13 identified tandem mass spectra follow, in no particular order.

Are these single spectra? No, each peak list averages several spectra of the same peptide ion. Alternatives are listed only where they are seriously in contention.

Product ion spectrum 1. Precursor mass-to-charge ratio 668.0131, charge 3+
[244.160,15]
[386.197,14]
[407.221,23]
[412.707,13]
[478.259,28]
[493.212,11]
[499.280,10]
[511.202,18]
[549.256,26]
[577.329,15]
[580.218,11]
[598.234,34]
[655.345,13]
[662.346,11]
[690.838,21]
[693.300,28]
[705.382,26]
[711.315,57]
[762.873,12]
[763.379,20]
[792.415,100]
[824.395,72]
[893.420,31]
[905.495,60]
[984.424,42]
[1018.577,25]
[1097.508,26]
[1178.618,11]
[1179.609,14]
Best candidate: NHMQSLLC(+57.02)LLSQVAYPK (confidence 99%)
Mods: carbamidomethylation on C8 | Intensity explained: 88% | Cleavages seen: 12 of 16 | Order taken from the database: N1-Q4, P16-K17
Labelled peaks:
[244.160,15] "y2"
[386.197,14] "int. SQVA"
[407.221,23] "y3"
[412.707,13] "b7²⁺"
[478.259,28] "y4"
[493.212,11] "unassigned"
[499.280,10] "unassigned"
[511.202,18] "b4"
[549.256,26] "b9²⁺"
[577.329,15] "y5"
[580.218,11] "b5-H2O"
[598.234,34] "b5"
[655.345,13] "unassigned"
[662.346,11] "unassigned"
[690.838,21] "unassigned"
[693.300,28] "b6-H2O"
[705.382,26] "y6"
[711.315,57] "b6"
[762.873,12] "b13²⁺"
[763.379,20] "b13²⁺ M+1"
[792.415,100] "y7"
[824.395,72] "b7"
[893.420,31] "unassigned"
[905.495,60] "y8"
[984.424,42] "b8"
[1018.577,25] "y9"
[1097.508,26] "b9"
[1178.618,11] "y10"
[1179.609,14] "y10 M+1"

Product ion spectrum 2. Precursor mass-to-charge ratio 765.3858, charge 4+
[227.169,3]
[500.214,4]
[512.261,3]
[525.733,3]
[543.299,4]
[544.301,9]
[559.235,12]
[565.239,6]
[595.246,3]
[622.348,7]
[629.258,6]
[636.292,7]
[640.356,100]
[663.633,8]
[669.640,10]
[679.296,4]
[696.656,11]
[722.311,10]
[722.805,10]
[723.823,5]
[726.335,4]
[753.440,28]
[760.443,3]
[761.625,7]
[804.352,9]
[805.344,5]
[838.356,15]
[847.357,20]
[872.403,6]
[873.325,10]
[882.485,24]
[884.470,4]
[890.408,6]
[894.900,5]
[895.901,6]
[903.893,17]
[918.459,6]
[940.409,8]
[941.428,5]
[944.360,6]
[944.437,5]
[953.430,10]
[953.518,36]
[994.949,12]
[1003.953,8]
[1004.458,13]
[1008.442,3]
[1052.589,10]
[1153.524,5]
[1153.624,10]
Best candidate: NRNDEEDAKEELYSLVTVAEIPPEGLK (confidence 99%)
Mods: none | Intensity explained: 74% | Cleavages seen: 14 of 26 | Order taken from the database: N1-D4, E6-D7, K9-L12, Y13-S14, P23-K27
Labelled peaks:
[227.169,3] "unassigned"
[500.214,4] "b4"
[512.261,3] "unassigned"
[525.733,3] "unassigned"
[543.299,4] "y5"
[544.301,9] "unassigned"
[559.235,12] "unassigned"
[565.239,6] "b14³⁺"
[595.246,3] "unassigned"
[622.348,7] "y6-H2O"
[629.258,6] "b5"
[636.292,7] "unassigned"
[640.356,100] "y6"
[663.633,8] "unassigned"
[669.640,10] "b17³⁺"
[679.296,4] "unassigned"
[696.656,11] "unassigned"
[722.311,10] "b12²⁺"
[722.805,10] "b12²⁺ M+1"
[723.823,5] "unassigned"
[726.335,4] "b19³⁺"
[753.440,28] "y7"
[760.443,3] "unassigned"
[761.625,7] "unassigned"
[804.352,9] "unassigned"
[805.344,5] "unassigned"
[838.356,15] "b14-H2O²⁺"
[847.357,20] "b14²⁺"
[872.403,6] "unassigned"
[873.325,10] "b7"
[882.485,24] "y8"
[884.470,4] "unassigned"
[890.408,6] "unassigned"
[894.900,5] "b15-H2O²⁺"
[895.901,6] "unassigned"
[903.893,17] "b15²⁺"
[918.459,6] "unassigned"
[940.409,8] "unassigned"
[941.428,5] "unassigned"
[944.360,6] "b8"
[944.437,5] "b16-H2O²⁺"
[953.430,10] "b16²⁺"
[953.518,36] "y9"
[994.949,12] "b17-H2O²⁺"
[1003.953,8] "b17²⁺"
[1004.458,13] "b17²⁺ M+1"
[1008.442,3] "unassigned"
[1052.589,10] "y10"
[1153.524,5] "b20²⁺"
[1153.624,10] "y11"

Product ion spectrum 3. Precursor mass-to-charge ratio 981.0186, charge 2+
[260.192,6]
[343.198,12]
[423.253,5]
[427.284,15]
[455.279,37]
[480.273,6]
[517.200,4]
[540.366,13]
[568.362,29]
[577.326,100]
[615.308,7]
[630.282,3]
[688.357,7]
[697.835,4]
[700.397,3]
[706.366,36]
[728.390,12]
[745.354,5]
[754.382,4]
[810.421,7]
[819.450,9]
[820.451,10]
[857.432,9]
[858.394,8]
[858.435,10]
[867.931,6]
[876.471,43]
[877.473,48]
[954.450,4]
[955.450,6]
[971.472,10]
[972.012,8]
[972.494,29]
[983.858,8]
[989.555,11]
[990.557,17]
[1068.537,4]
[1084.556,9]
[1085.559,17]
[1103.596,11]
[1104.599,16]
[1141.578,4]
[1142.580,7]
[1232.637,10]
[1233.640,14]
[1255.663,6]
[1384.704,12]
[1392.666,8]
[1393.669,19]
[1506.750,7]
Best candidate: LLDLLC(+57.02)EN(+0.98)LGLEPGYLK (confidence 99%)
Mods: carbamidomethylation on C6 and deamidation on N8 | Intensity explained: 81% | Cleavages seen: 14 of 16 | Order taken from the database: L16-K17
Labelled peaks:
[260.192,6] "y2"
[343.198,12] "unassigned"
[423.253,5] "y3"
[427.284,15] "a4"
[455.279,37] "b4"
[480.273,6] "y4"
[517.200,4] "unassigned"
[540.366,13] "a5"
[568.362,29] "b5"
[577.326,100] "y5"
[615.308,7] "unassigned"
[630.282,3] "unassigned"
[688.357,7] "y6-H2O"
[697.835,4] "unassigned"
[700.397,3] "a6"
[706.366,36] "y6"
[728.390,12] "b6"
[745.354,5] "y13-NH3²⁺"
[754.382,4] "unassigned"
[810.421,7] "y14²⁺"
[819.450,9] "y7"
[820.451,10] "unassigned"
[857.432,9] "b7"
[858.394,8] "unassigned"
[858.435,10] "y8-H2O"
[867.931,6] "y15²⁺"
[876.471,43] "y8"
[877.473,48] "y8 M+1"
[954.450,4] "b8-H2O"
[955.450,6] "b8-NH3"
[971.472,10] "unassigned"
[972.012,8] "parent-H2O²⁺"
[972.494,29] "b8"
[983.858,8] "unassigned"
[989.555,11] "y9"
[990.557,17] "unassigned"
[1068.537,4] "b9-NH3"
[1084.556,9] "unassigned"
[1085.559,17] "b9"
[1103.596,11] "unassigned"
[1104.599,16] "y10"
[1141.578,4] "unassigned"
[1142.580,7] "b10"
[1232.637,10] "unassigned"
[1233.640,14] "y11"
[1255.663,6] "b11"
[1384.704,12] "b12"
[1392.666,8] "unassigned"
[1393.669,19] "y12"
[1506.750,7] "y13"

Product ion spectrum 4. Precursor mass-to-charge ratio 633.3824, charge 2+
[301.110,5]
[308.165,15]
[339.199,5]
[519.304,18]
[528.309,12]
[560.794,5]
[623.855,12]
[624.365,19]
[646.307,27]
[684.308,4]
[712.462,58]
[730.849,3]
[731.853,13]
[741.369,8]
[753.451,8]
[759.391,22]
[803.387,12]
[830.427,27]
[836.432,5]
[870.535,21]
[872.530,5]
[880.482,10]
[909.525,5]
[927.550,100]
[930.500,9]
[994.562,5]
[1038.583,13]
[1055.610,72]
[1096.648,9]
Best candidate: PIQGGTPLTLLR (confidence 90%)
Mods: none | Intensity explained: 60% | Cleavages seen: 4 of 11 | Order taken from the database: P1-I2, G5-T6, P7-R12
Labelled peaks:
[301.110,5] "unassigned"
[308.165,15] "unassigned"
[339.199,5] "b3"
[519.304,18] "y10-H2O²⁺"
[528.309,12] "y10²⁺"
[560.794,5] "unassigned"
[623.855,12] "unassigned"
[624.365,19] "parent-H2O²⁺"
[646.307,27] "unassigned"
[684.308,4] "unassigned"
[712.462,58] "y6"
[730.849,3] "unassigned"
[731.853,13] "unassigned"
[741.369,8] "unassigned"
[753.451,8] "unassigned"
[759.391,22] "unassigned"
[803.387,12] "unassigned"
[830.427,27] "unassigned"
[836.432,5] "unassigned"
[870.535,21] "y8"
[872.530,5] "unassigned"
[880.482,10] "unassigned"
[909.525,5] "unassigned"
[927.550,100] "y9"
[930.500,9] "unassigned"
[994.562,5] "unassigned"
[1038.583,13] "y10-NH3"
[1055.610,72] "y10"
[1096.648,9] "unassigned"

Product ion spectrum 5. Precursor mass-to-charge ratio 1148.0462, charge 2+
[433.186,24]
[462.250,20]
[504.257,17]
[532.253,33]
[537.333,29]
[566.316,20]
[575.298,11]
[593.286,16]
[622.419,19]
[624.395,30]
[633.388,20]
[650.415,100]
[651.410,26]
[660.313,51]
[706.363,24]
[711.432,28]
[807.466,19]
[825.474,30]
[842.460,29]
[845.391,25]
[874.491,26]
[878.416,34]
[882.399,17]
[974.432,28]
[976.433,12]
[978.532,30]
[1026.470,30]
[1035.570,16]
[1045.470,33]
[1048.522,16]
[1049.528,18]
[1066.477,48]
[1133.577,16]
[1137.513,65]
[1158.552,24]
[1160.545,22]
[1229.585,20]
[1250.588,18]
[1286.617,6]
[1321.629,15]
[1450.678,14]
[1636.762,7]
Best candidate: LMGMVQGQEAIAGMGDLMDSLK (confidence 99%)
Mods: none | Intensity explained: 49% | Cleavages seen: 13 of 21 | Order taken from the database: L1-M4, G7-Q8, G15-D16, D19-K22
Labelled peaks:
[433.186,24] "b4"
[462.250,20] "y4"
[504.257,17] "a5"
[532.253,33] "b5"
[537.333,29] "unassigned"
[566.316,20] "unassigned"
[575.298,11] "unassigned"
[593.286,16] "y5"
[622.419,19] "unassigned"
[624.395,30] "unassigned"
[633.388,20] "unassigned"
[650.415,100] "unassigned"
[651.410,26] "unassigned"
[660.313,51] "b6"
[706.363,24] "y6"
[711.432,28] "unassigned"
[807.466,19] "unassigned"
[825.474,30] "unassigned"
[842.460,29] "unassigned"
[845.391,25] "b8"
[874.491,26] "unassigned"
[878.416,34] "y8"
[882.399,17] "y17²⁺"
[974.432,28] "b9"
[976.433,12] "unassigned"
[978.532,30] "unassigned"
[1026.470,30] "unassigned"
[1035.570,16] "unassigned"
[1045.470,33] "b10"
[1048.522,16] "unassigned"
[1049.528,18] "unassigned"
[1066.477,48] "y10"
[1133.577,16] "unassigned"
[1137.513,65] "y11"
[1158.552,24] "b11"
[1160.545,22] "unassigned"
[1229.585,20] "b12"
[1250.588,18] "y12"
[1286.617,6] "b13"
[1321.629,15] "y13"
[1450.678,14] "y14"
[1636.762,7] "unassigned"

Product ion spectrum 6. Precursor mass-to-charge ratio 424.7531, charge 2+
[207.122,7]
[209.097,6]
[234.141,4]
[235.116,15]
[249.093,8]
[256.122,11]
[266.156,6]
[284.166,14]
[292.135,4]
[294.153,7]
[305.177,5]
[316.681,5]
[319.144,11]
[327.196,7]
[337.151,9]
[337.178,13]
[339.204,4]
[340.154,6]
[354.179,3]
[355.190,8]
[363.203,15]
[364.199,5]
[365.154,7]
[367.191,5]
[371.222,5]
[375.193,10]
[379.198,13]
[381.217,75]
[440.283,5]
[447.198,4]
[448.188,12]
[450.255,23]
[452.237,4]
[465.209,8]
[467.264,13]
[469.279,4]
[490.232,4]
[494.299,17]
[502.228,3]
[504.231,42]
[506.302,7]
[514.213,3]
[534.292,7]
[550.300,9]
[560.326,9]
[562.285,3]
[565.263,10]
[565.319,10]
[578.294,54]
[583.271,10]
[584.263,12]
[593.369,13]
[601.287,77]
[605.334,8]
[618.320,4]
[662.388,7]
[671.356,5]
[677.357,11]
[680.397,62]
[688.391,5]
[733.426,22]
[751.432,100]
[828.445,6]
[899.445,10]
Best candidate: PASVLPHK (confidence 99%)
Mods: none | Intensity explained: 46% | Cleavages seen: 6 of 7 | Order taken from the database: H7-K8
Labelled peaks:
[207.122,7] "int. PH-CO"
[209.097,6] "unassigned"
[234.141,4] "unassigned"
[235.116,15] "int. PH"
[249.093,8] "unassigned"
[256.122,11] "b3"
[266.156,6] "y2-H2O"
[284.166,14] "y2"
[292.135,4] "unassigned"
[294.153,7] "unassigned"
[305.177,5] "unassigned"
[316.681,5] "unassigned"
[319.144,11] "unassigned"
[327.196,7] "a4"
[337.151,9] "unassigned"
[337.178,13] "b4-H2O"
[339.204,4] "unassigned"
[340.154,6] "unassigned"
[354.179,3] "unassigned"
[355.190,8] "b4"
[363.203,15] "y3-H2O"
[364.199,5] "unassigned"
[365.154,7] "unassigned"
[367.191,5] "unassigned"
[371.222,5] "int. ASVL"
[375.193,10] "unassigned"
[379.198,13] "unassigned"
[381.217,75] "y3"
[440.283,5] "unassigned"
[447.198,4] "unassigned"
[448.188,12] "unassigned"
[450.255,23] "unassigned"
[452.237,4] "unassigned"
[465.209,8] "unassigned"
[467.264,13] "unassigned"
[469.279,4] "unassigned"
[490.232,4] "unassigned"
[494.299,17] "y4"
[502.228,3] "unassigned"
[504.231,42] "unassigned"
[506.302,7] "unassigned"
[514.213,3] "unassigned"
[534.292,7] "unassigned"
[550.300,9] "unassigned"
[560.326,9] "unassigned"
[562.285,3] "unassigned"
[565.263,10] "unassigned"
[565.319,10] "b6"
[578.294,54] "unassigned"
[583.271,10] "unassigned"
[584.263,12] "unassigned"
[593.369,13] "y5"
[601.287,77] "unassigned"
[605.334,8] "unassigned"
[618.320,4] "unassigned"
[662.388,7] "y6-H2O"
[671.356,5] "unassigned"
[677.357,11] "unassigned"
[680.397,62] "y6"
[688.391,5] "unassigned"
[733.426,22] "y7-H2O"
[751.432,100] "y7"
[828.445,6] "unassigned"
[899.445,10] "unassigned"

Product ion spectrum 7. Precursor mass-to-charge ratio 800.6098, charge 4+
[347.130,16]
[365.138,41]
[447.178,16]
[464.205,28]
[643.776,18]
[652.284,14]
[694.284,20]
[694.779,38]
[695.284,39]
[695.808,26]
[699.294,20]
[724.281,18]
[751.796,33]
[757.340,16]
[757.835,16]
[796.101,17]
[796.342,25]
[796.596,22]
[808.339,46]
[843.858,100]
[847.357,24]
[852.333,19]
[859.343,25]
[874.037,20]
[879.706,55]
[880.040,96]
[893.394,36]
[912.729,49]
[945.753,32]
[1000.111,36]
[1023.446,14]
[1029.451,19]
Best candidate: NSYVVPHSESADQVAIDIDYHHNMYASH (confidence 90%)
Mods: none | Intensity explained: 79% | Cleavages seen: 12 of 27 | Order taken from the database: N1-S2, H7-D12, I18-H21, H22-H28
Labelled peaks:
[347.130,16] "b3-H2O"
[365.138,41] "b3"
[447.178,16] "b4-NH3"
[464.205,28] "b4"
[643.776,18] "b12²⁺"
[652.284,14] "unassigned"
[694.284,20] "y11²⁺"
[694.779,38] "unassigned"
[695.284,39] "unassigned"
[695.808,26] "unassigned"
[699.294,20] "b13-NH3²⁺"
[724.281,18] "unassigned"
[751.796,33] "y12²⁺"
[757.340,16] "b14²⁺"
[757.835,16] "b14²⁺ M+1"
[796.101,17] "parent-H2O⁴⁺"
[796.342,25] "parent-NH3⁴⁺"
[796.596,22] "parent-NH3⁴⁺ M+1"
[808.339,46] "y13²⁺"
[843.858,100] "y14²⁺"
[847.357,24] "y22³⁺"
[852.333,19] "unassigned"
[859.343,25] "y7"
[874.037,20] "unassigned"
[879.706,55] "y23³⁺"
[880.040,96] "y23³⁺ M+1"
[893.394,36] "y15²⁺"
[912.729,49] "y24³⁺"
[945.753,32] "y25³⁺"
[1000.111,36] "y26³⁺"
[1023.446,14] "unassigned"
[1029.451,19] "unassigned"

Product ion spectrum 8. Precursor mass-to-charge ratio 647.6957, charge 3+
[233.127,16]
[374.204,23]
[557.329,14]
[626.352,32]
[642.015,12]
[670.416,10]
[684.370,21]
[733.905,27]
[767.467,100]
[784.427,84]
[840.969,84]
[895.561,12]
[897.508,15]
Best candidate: M(+15.99)LLTVDEDLKPLSVPVR (confidence 99%)
Mods: oxidation on M1 | Intensity explained: 100% | Cleavages seen: 9 of 16 | Order taken from the database: D6-L9, S13-R17
Labelled peaks:
[233.127,16] "a2"
[374.204,23] "b3"
[557.329,14] "y5"
[626.352,32] "parent-CH4SO³⁺"
[642.015,12] "parent-NH3³⁺"
[670.416,10] "y6"
[684.370,21] "y12²⁺"
[733.905,27] "y13²⁺"
[767.467,100] "y7"
[784.427,84] "y14²⁺"
[840.969,84] "y15²⁺"
[895.561,12] "y8"
[897.508,15] "y16²⁺"

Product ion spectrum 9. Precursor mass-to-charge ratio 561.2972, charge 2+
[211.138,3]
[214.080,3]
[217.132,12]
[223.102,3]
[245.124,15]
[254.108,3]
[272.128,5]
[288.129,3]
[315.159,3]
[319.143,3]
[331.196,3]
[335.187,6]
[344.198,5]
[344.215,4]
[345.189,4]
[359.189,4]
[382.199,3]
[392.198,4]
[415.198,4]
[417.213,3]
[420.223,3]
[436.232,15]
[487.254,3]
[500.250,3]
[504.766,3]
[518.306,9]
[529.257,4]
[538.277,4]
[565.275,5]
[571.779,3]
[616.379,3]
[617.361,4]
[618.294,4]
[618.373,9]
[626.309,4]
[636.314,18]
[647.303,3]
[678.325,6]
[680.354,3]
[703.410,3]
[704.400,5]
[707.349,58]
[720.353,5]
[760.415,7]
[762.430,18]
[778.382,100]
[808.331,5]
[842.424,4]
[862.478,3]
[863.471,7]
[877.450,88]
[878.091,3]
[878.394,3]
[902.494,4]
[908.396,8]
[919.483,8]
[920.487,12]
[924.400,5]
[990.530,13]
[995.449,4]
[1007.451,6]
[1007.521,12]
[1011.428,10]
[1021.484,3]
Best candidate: MLVAAAETTSK (confidence 99%)
Mods: none | Intensity explained: 58% | Cleavages seen: 8 of 10 | Order taken from the database: T9-K11
Labelled peaks:
[211.138,3] "unassigned"
[214.080,3] "unassigned"
[217.132,12] "a2"
[223.102,3] "unassigned"
[245.124,15] "b2"
[254.108,3] "unassigned"
[272.128,5] "unassigned"
[288.129,3] "unassigned"
[315.159,3] "unassigned"
[319.143,3] "unassigned"
[331.196,3] "unassigned"
[335.187,6] "y3"
[344.198,5] "b3"
[344.215,4] "unassigned"
[345.189,4] "unassigned"
[359.189,4] "unassigned"
[382.199,3] "unassigned"
[392.198,4] "unassigned"
[415.198,4] "unassigned"
[417.213,3] "unassigned"
[420.223,3] "unassigned"
[436.232,15] "y4"
[487.254,3] "y10-NH3²⁺"
[500.250,3] "unassigned"
[504.766,3] "unassigned"
[518.306,9] "unassigned"
[529.257,4] "unassigned"
[538.277,4] "unassigned"
[565.275,5] "y5"
[571.779,3] "unassigned"
[616.379,3] "unassigned"
[617.361,4] "unassigned"
[618.294,4] "y6-H2O"
[618.373,9] "unassigned"
[626.309,4] "unassigned"
[636.314,18] "y6"
[647.303,3] "unassigned"
[678.325,6] "unassigned"
[680.354,3] "unassigned"
[703.410,3] "unassigned"
[704.400,5] "unassigned"
[707.349,58] "y7"
[720.353,5] "unassigned"
[760.415,7] "unassigned"
[762.430,18] "unassigned"
[778.382,100] "y8"
[808.331,5] "unassigned"
[842.424,4] "unassigned"
[862.478,3] "unassigned"
[863.471,7] "unassigned"
[877.450,88] "y9"
[878.091,3] "unassigned"
[878.394,3] "unassigned"
[902.494,4] "unassigned"
[908.396,8] "unassigned"
[919.483,8] "unassigned"
[920.487,12] "unassigned"
[924.400,5] "unassigned"
[990.530,13] "y10"
[995.449,4] "unassigned"
[1007.451,6] "unassigned"
[1007.521,12] "unassigned"
[1011.428,10] "unassigned"
[1021.484,3] "unassigned"

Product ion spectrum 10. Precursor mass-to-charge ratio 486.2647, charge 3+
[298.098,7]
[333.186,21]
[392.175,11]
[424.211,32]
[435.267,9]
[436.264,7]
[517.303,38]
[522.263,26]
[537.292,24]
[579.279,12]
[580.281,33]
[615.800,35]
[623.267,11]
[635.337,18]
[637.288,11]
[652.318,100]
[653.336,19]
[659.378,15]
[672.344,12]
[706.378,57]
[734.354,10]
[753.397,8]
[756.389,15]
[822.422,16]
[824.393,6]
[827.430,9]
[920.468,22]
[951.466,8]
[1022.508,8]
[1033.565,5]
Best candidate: LLAHAEAVDLYNK (confidence 99%)
Mods: none | Intensity explained: 66% | Cleavages seen: 10 of 12 | Order taken from the database: Y11-K13
Labelled peaks:
[298.098,7] "unassigned"
[333.186,21] "unassigned"
[392.175,11] "int. DLY"
[424.211,32] "y3"
[435.267,9] "b4"
[436.264,7] "unassigned"
[517.303,38] "unassigned"
[522.263,26] "unassigned"
[537.292,24] "y4"
[579.279,12] "unassigned"
[580.281,33] "y10²⁺"
[615.800,35] "y11²⁺"
[623.267,11] "unassigned"
[635.337,18] "b6"
[637.288,11] "unassigned"
[652.318,100] "y5"
[653.336,19] "unassigned"
[659.378,15] "unassigned"
[672.344,12] "y12²⁺"
[706.378,57] "b7"
[734.354,10] "y6-NH3"
[753.397,8] "unassigned"
[756.389,15] "unassigned"
[822.422,16] "y7"
[824.393,6] "unassigned"
[827.430,9] "unassigned"
[920.468,22] "b9"
[951.466,8] "y8"
[1022.508,8] "y9"
[1033.565,5] "b10"

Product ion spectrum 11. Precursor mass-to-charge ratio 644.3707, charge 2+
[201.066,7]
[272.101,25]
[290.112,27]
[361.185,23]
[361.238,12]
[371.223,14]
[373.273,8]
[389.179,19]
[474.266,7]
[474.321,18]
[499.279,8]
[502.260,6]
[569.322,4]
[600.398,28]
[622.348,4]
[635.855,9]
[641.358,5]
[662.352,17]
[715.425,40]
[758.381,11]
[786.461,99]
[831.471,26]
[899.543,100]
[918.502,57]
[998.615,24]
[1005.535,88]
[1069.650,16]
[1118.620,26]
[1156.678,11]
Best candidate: MSAVLADGGLIIK (confidence 99%)
Mods: none | Intensity explained: 63% | Cleavages seen: 8 of 12 | Order taken from the database: G8-L10, I11-K13
Labelled peaks:
[201.066,7] "b2-H2O"
[272.101,25] "b3-H2O"
[290.112,27] "b3"
[361.185,23] "a4"
[361.238,12] "unassigned"
[371.223,14] "int. SAVL"
[373.273,8] "y3"
[389.179,19] "b4"
[474.266,7] "a5"
[474.321,18] "unassigned"
[499.279,8] "unassigned"
[502.260,6] "b5"
[569.322,4] "unassigned"
[600.398,28] "y6"
[622.348,4] "unassigned"
[635.855,9] "parent-NH3²⁺"
[641.358,5] "unassigned"
[662.352,17] "unassigned"
[715.425,40] "y7"
[758.381,11] "unassigned"
[786.461,99] "y8"
[831.471,26] "unassigned"
[899.543,100] "y9"
[918.502,57] "unassigned"
[998.615,24] "y10"
[1005.535,88] "unassigned"
[1069.650,16] "y11"
[1118.620,26] "unassigned"
[1156.678,11] "y12"

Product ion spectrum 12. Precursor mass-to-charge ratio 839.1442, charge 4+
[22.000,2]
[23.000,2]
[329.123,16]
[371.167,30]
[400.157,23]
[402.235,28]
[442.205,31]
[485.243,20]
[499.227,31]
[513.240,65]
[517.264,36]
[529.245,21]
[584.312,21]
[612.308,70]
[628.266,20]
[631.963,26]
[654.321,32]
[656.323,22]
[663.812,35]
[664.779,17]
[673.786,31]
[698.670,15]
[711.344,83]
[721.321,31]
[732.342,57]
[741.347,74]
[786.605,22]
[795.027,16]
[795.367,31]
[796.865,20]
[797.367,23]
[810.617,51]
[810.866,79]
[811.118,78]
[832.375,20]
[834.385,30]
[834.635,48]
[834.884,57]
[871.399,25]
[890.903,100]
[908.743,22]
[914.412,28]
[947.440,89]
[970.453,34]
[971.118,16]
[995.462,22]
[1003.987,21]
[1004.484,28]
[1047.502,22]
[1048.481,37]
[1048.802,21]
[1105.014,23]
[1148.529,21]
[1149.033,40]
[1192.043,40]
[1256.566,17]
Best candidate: LPC(+57.02)AAVETQ(+0.98)SSDSLLTSEHGDGATTLGHDAGVR (confidence 98%)
Mods: carbamidomethylation on C3 and deamidation on Q9 | Intensity explained: 79% | Cleavages seen: 22 of 32 | Order taken from the database: T16-S17, G20-L26, A30-R33
Labelled peaks:
[22.000,2] "unassigned"
[23.000,2] "unassigned"
[329.123,16] "int. PC(+57.02)A"
[371.167,30] "b3"
[400.157,23] "int. PC(+57.02)AA"
[402.235,28] "y4"
[442.205,31] "b4"
[485.243,20] "a5"
[499.227,31] "int. PC(+57.02)AAV"
[513.240,65] "b5"
[517.264,36] "y5"
[529.245,21] "unassigned"
[584.312,21] "a6"
[612.308,70] "b6"
[628.266,20] "int. PC(+57.02)AAVE"
[631.963,26] "y19³⁺"
[654.321,32] "y6"
[656.323,22] "unassigned"
[663.812,35] "y14²⁺"
[664.779,17] "unassigned"
[673.786,31] "unassigned"
[698.670,15] "y21³⁺"
[711.344,83] "y7"
[721.321,31] "unassigned"
[732.342,57] "y15²⁺"
[741.347,74] "b7"
[786.605,22] "y31⁴⁺"
[795.027,16] "y24³⁺"
[795.367,31] "y24³⁺ M+1"
[796.865,20] "y16²⁺"
[797.367,23] "y16²⁺ M+1"
[810.617,51] "unassigned"
[810.866,79] "y32⁴⁺"
[811.118,78] "y32⁴⁺ M+1"
[832.375,20] "unassigned"
[834.385,30] "unassigned"
[834.635,48] "parent-H2O⁴⁺"
[834.884,57] "parent-NH3⁴⁺"
[871.399,25] "unassigned"
[890.903,100] "y18²⁺"
[908.743,22] "unassigned"
[914.412,28] "unassigned"
[947.440,89] "y19²⁺"
[970.453,34] "unassigned"
[971.118,16] "unassigned"
[995.462,22] "y20-NH3²⁺"
[1003.987,21] "y20²⁺"
[1004.484,28] "y20²⁺ M+1"
[1047.502,22] "y21²⁺"
[1048.481,37] "unassigned"
[1048.802,21] "unassigned"
[1105.014,23] "y22²⁺"
[1148.529,21] "y23²⁺"
[1149.033,40] "y23²⁺ M+1"
[1192.043,40] "y24²⁺"
[1256.566,17] "y25²⁺"

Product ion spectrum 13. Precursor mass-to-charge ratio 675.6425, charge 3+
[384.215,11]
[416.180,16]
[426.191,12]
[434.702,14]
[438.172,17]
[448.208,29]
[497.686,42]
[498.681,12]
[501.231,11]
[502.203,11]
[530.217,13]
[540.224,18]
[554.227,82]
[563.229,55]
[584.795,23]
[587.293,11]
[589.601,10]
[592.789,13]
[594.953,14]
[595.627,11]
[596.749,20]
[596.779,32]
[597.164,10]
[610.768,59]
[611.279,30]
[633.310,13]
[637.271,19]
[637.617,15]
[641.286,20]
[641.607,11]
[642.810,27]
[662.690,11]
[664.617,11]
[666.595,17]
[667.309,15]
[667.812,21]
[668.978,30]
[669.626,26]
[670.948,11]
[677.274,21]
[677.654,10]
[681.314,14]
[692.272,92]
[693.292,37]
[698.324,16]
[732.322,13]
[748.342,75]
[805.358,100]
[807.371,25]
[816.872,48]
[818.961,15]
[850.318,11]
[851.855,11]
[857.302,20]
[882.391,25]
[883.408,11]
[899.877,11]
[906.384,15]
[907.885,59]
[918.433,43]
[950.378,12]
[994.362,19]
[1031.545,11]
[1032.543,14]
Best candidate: NFMHPDDHLILEDESGR (confidence 99%)
Mods: none | Intensity explained: 54% | Cleavages seen: 11 of 16 | Order taken from the database: P5-D7, E14-R17
Labelled peaks:
[384.215,11] "unassigned"
[416.180,16] "unassigned"
[426.191,12] "unassigned"
[434.702,14] "unassigned"
[438.172,17] "unassigned"
[448.208,29] "y4"
[497.686,42] "b8²⁺"
[498.681,12] "unassigned"
[501.231,11] "unassigned"
[502.203,11] "unassigned"
[530.217,13] "b4"
[540.224,18] "unassigned"
[554.227,82] "b9²⁺"
[563.229,55] "y5"
[584.795,23] "y10²⁺"
[587.293,11] "unassigned"
[589.601,10] "unassigned"
[592.789,13] "unassigned"
[594.953,14] "unassigned"
[595.627,11] "unassigned"
[596.749,20] "unassigned"
[596.779,32] "unassigned"
[597.164,10] "unassigned"
[610.768,59] "b10²⁺"
[611.279,30] "b10²⁺ M+1"
[633.310,13] "y11-H2O²⁺"
[637.271,19] "unassigned"
[637.617,15] "y16³⁺"
[641.286,20] "unassigned"
[641.607,11] "unassigned"
[642.810,27] "unassigned"
[662.690,11] "unassigned"
[664.617,11] "unassigned"
[666.595,17] "unassigned"
[667.309,15] "b11²⁺"
[667.812,21] "b11²⁺ M+1"
[668.978,30] "unassigned"
[669.626,26] "parent-H2O³⁺"
[670.948,11] "unassigned"
[677.274,21] "unassigned"
[677.654,10] "unassigned"
[681.314,14] "unassigned"
[692.272,92] "y6"
[693.292,37] "unassigned"
[698.324,16] "unassigned"
[732.322,13] "unassigned"
[748.342,75] "y13²⁺"
[805.358,100] "y7"
[807.371,25] "unassigned"
[816.872,48] "y14²⁺"
[818.961,15] "unassigned"
[850.318,11] "unassigned"
[851.855,11] "unassigned"
[857.302,20] "b7"
[882.391,25] "y15²⁺"
[883.408,11] "unassigned"
[899.877,11] "unassigned"
[906.384,15] "unassigned"
[907.885,59] "unassigned"
[918.433,43] "y8"
[950.378,12] "unassigned"
[994.362,19] "b8"
[1031.545,11] "unassigned"
[1032.543,14] "unassigned"

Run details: The sample was taken from Zea mays. Frag. method: CID.